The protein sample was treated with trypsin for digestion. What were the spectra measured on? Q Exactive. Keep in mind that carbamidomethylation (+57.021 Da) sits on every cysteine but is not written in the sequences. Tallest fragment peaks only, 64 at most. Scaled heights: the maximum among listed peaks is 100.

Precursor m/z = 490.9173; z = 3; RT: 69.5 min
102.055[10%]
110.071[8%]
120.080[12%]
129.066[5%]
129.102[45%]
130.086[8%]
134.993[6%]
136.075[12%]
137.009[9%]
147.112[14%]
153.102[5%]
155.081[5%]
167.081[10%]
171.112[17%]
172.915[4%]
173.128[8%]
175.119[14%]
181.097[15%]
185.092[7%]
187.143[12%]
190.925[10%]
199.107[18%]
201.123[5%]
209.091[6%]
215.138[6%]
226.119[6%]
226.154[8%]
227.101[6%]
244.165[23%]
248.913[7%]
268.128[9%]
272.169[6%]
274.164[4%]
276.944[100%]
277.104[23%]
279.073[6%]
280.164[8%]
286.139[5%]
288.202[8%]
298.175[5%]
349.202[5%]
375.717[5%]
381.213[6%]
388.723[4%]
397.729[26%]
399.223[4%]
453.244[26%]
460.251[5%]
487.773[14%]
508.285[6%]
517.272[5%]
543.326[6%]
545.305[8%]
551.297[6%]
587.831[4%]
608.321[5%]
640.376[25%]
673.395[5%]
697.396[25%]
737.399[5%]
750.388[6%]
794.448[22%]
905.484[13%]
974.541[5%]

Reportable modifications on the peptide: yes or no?
Yes, this peptide has phosphorylation on T6.

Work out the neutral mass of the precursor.
It comes to 1469.730 Da, via (m/z − 1.00728) × 3.

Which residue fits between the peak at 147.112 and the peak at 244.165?
Gap: 97.053 | Match: proline (P) | Residue mass: 97.053

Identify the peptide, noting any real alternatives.
TPSLPT[Phospho]PPAREPK (99%)

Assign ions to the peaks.
immonium E = 102.055, y(1)-H2O+ = 129.102, y(1)-NH3+ = 130.086, y(1)+ = 147.112, a(2)+ = 171.112, b(2)-H2O+ = 181.097, b(2)+ = 199.107, y(2)-H2O+ = 226.154, y(2)+ = 244.165, b(3)-H2O+ = 268.128, int PSL-H2O = 280.164, b(3)+ = 286.139, int PSL = 298.175, y(6)++ = 349.202, b(4)-H2O+ = 381.213, y(7)-H2O++ = 388.723, y(7)++ = 397.729, b(4)+ = 399.223, y(9)-H3PO4++ = 487.773, y(11)-H3PO4++ = 587.831, y(6)+ = 697.396, y(7)+ = 794.448, y(9)-H3PO4+ = 974.541

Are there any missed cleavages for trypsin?
1 (after R10).